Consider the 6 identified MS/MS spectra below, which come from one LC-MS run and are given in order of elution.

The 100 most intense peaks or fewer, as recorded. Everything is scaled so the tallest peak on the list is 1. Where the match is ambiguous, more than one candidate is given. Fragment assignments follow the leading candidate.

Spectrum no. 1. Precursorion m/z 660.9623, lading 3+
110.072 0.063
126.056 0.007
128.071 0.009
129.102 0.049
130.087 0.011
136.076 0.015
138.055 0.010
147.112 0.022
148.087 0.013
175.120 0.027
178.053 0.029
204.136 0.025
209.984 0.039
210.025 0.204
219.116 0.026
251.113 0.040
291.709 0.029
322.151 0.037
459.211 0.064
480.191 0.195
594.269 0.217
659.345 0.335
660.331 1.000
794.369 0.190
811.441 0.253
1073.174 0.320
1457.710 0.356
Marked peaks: 147.112 = y1+, 204.136 = y2+, 594.269 = y6+, 251.113 = b2+, 322.151 = b3+, 459.211 = b4+, 480.191 = b8++, 129.102 = y1-H2O+, 130.087 = y1-NH3+, 110.072 = imm. H
Peptide call: (+42.01)-AHAHHTM(+15.99)DVESLSSSEGK, probability 0.90
Molecular formula: C80H125N25O32S

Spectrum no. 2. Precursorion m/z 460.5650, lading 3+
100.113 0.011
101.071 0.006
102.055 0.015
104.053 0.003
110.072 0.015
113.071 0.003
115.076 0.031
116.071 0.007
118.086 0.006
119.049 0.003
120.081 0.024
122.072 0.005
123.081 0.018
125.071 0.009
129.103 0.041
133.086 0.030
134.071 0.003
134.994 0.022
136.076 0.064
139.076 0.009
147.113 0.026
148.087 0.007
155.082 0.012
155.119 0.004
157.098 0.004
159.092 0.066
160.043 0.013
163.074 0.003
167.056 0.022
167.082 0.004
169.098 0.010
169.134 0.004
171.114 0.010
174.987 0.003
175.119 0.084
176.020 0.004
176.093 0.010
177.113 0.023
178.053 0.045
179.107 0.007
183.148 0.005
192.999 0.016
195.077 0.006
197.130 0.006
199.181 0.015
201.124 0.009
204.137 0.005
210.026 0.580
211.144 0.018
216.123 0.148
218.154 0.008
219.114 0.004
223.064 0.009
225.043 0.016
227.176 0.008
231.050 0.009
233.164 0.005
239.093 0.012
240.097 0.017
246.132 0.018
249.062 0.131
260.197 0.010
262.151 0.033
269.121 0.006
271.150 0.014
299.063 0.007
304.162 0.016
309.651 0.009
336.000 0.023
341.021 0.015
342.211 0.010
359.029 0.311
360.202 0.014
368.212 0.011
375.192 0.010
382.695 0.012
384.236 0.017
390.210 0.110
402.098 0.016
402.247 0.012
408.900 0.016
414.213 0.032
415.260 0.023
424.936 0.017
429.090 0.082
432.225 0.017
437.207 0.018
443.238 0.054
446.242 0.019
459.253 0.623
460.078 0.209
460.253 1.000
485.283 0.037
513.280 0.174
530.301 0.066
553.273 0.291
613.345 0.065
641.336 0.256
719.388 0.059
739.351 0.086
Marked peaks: 175.119 = y1+, 262.151 = y2+, 390.210 = y3+, 553.273 = y4+, 739.351 = y5+, 271.150 = b2+, 384.236 = b3+, 513.280 = b4+, 641.336 = b5+, 414.213 = b6++, 485.283 = a4+, 613.345 = a5+, 101.071 = imm. Q, 102.055 = imm. E, 136.076 = imm. Y, 159.092 = imm. W
Peptide call: NRIEQWYQSR, probability 0.99
Molecular formula: C60H90N20O18

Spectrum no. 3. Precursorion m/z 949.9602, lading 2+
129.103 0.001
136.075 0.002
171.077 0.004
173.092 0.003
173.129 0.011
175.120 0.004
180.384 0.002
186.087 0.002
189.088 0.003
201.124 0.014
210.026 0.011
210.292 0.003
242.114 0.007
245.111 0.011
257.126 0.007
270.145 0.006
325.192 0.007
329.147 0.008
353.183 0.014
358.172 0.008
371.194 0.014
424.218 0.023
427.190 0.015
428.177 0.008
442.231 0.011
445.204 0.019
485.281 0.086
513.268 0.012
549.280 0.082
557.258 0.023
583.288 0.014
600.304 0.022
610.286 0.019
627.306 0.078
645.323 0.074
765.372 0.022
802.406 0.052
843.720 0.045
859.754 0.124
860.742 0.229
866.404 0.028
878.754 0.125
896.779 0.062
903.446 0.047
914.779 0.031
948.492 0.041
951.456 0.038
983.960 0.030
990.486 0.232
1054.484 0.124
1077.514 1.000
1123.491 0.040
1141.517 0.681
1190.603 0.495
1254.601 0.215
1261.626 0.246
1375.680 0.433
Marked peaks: 175.120 = y1+, 549.280 = y5+, 866.404 = y8+, 1054.484 = y10+, 1141.517 = y11+, 1254.601 = y12+, 201.124 = b2+, 645.323 = b7+, 485.281 = y5-CH4SO+, 802.406 = y8-CH4SO+, 990.486 = y10-CH4SO+, 1077.514 = y11-CH4SO+, 1190.603 = y12-CH4SO+, 1375.680 = y14-CH4SO+, 270.145 = b3-H2O+, 371.194 = b4-H2O+, 442.231 = b5-H2O+, 557.258 = b6-NH3+, 627.306 = b7-H2O+, 173.129 = a2+, 257.126 = int(ANA), 358.172 = int(TANA)
Peptide call: SLSTANAISSTTTDGGLM(+15.99)R, probability 0.90
Molecular formula: C75H131N23O32S

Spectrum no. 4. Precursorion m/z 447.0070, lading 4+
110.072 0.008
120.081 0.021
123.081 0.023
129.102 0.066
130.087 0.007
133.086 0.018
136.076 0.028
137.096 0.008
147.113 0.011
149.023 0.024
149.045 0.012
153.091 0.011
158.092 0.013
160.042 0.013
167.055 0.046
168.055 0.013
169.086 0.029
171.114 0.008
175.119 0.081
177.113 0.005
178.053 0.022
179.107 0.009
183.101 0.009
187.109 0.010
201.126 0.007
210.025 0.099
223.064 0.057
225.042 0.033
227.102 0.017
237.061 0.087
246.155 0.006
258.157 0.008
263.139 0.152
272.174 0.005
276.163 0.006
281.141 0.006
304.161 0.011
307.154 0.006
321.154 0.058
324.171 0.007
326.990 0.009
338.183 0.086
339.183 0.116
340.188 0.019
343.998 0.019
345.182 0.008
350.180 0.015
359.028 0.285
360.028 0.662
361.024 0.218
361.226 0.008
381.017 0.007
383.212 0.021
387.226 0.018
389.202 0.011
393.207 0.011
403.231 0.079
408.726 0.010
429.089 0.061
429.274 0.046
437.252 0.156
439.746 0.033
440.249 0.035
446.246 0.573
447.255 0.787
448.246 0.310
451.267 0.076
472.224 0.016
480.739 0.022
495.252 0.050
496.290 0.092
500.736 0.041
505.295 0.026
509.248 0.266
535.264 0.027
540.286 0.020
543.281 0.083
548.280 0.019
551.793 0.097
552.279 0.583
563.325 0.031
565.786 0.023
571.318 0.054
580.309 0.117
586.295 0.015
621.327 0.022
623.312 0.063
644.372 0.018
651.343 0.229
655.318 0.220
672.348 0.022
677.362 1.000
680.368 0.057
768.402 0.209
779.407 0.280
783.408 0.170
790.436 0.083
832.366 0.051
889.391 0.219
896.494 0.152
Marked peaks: 175.119 = y1+, 338.183 = y2+, 451.267 = y3+, 580.309 = y4+, 677.362 = y5+, 339.183 = y5++, 158.092 = y1-NH3+, 321.154 = y2-NH3+, 340.188 = int(LPE), 136.076 = imm. Y
Peptide call: VLTRPNADKLPEIYR, probability 0.90
Molecular formula: C80H133N23O23

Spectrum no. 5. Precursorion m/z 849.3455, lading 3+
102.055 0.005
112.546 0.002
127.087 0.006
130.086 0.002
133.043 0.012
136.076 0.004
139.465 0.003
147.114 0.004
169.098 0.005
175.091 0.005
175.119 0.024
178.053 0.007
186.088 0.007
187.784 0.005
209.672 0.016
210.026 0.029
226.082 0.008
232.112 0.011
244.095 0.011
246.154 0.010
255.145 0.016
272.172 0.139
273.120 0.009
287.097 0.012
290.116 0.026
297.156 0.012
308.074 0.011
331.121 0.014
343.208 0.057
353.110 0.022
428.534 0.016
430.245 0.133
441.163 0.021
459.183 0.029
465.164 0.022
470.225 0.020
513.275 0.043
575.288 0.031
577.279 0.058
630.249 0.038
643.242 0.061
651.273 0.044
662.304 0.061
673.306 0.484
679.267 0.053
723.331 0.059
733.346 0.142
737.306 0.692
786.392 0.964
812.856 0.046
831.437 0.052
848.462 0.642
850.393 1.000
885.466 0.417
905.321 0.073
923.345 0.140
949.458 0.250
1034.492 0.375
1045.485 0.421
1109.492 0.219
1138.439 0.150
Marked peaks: 175.119 = y1+, 272.172 = y2+, 343.208 = y3+, 430.245 = y4+, 577.279 = y5+, 737.306 = y6+, 949.458 = y8+, 1109.492 = y9+, 186.088 = b3+, 273.120 = b4+, 459.183 = b6+, 679.267 = b8+, 923.345 = b10+, 255.145 = y2-NH3+, 513.275 = y5-CH4SO+, 673.306 = y6-CH4SO+, 786.392 = y7-CH4SO+, 885.466 = y8-CH4SO+, 905.321 = b10-H2O+, 651.273 = a8+, 226.082 = int(GEG-H2O), 244.095 = int(GEG), 287.097 = int(DGN), 465.164 = int(GYED), 102.055 = imm. E, 133.043 = imm. C(cam), 136.076 = imm. Y
Peptide call: AGGSGEGYEDVDGNEC(+57.02)VIC(+57.02)M(+15.99)SAPR, probability 0.90
Molecular formula: C100H156N30O42S3

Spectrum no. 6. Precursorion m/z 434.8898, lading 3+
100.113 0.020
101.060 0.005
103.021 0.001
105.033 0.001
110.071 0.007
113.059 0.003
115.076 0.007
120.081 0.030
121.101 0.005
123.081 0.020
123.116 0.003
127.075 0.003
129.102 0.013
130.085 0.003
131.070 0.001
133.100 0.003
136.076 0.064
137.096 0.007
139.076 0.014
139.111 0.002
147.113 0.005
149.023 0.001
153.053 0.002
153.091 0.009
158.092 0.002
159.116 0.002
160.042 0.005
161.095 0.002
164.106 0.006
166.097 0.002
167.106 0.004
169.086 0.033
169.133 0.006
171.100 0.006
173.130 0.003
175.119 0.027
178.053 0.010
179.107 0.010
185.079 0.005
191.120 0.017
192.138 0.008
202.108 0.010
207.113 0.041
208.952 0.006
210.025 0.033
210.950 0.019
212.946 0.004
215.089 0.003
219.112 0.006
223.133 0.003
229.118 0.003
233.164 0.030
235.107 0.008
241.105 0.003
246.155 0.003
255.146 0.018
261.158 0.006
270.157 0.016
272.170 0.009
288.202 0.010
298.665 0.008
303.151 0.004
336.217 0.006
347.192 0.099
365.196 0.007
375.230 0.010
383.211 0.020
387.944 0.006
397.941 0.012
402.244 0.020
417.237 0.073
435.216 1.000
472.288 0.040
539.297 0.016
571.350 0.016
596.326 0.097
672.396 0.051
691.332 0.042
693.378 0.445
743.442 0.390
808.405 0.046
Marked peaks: 175.119 = y1+, 288.202 = y2+, 402.244 = y3+, 539.297 = y4+, 270.157 = y4++, 596.326 = y5+, 298.665 = y5++, 693.378 = y6+, 347.192 = y6++, 808.405 = y7+, 235.107 = b2+, 158.092 = y1-NH3+, 207.113 = a2+, 219.112 = int(AF), 229.118 = int(ID), 233.164 = int(FI-CO), 261.158 = int(FI), 110.071 = imm. H, 120.081 = imm. F, 136.076 = imm. Y
Peptide call: YAFIDPGHNLR, probability 0.99
Molecular formula: C60H87N17O16

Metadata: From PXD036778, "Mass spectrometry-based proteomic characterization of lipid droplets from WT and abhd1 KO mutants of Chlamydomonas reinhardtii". The sample under study is from Chlamydomonas reinhardtii. Recorded for this sample: material: isolated lipid droplets; treatment: nitrogen starvation; genotype: wild type. Digestion of the proteins employed trypsin. Acquisition instrument: Q Exactive HF.